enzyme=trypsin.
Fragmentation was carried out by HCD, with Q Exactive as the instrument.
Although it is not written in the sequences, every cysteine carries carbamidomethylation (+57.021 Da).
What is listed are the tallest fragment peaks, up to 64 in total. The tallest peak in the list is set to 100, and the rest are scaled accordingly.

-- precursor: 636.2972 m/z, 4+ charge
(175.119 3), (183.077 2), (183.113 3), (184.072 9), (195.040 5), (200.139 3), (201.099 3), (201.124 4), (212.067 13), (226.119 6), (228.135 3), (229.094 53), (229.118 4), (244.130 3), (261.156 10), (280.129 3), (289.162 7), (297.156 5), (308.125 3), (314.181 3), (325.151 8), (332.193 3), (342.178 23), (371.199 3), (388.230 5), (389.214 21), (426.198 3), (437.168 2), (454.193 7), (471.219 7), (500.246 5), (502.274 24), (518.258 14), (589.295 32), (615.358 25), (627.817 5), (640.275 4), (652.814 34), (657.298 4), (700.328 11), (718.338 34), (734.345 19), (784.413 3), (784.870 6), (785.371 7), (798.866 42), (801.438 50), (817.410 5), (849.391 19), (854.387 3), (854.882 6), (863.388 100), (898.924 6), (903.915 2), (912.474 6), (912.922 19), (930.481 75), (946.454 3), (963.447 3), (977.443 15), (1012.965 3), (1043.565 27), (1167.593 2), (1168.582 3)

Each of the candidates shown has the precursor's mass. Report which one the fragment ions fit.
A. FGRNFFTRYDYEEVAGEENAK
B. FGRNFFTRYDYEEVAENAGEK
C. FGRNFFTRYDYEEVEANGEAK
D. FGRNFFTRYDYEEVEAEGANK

D. Compare the matched b and y ions: 9 for A, 10 for B, 12 for C and 15 for D.

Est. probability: 0.99
Matched peaks: 261.156 is y2, 332.193 is y3, 389.214 is y4, 518.258 is y5, 589.295 is y6, 718.338 is y7, 817.410 is y8, 946.454 is y9, 652.814 is b10^2, 734.345 is b11^2, 798.866 is b12^2, 863.388 is b13^2, 912.922 is b14^2, 977.443 is b15^2, 1012.965 is b16^2, 244.130 is y2-NH3, 314.181 is y3-H2O, 500.246 is y5-H2O, 700.328 is y7-H2O, 229.118 is b4-H2O^2, 854.387 is b13-H2O^2, 854.882 is b13-NH3^2, 903.915 is b14-H2O^2
Likely co-fragmented peptide: NNIEWLNVNR, charge 2, m/z 636.33; its peaks: 175.119 is y1, 229.094 is b2, 289.162 is y2, 342.178 is b3, 388.230 is y3, 471.219 is b4, 502.274 is y4, 615.358 is y5, 657.298 is b5, 801.438 is y6, 930.481 is y7, 1043.565 is y8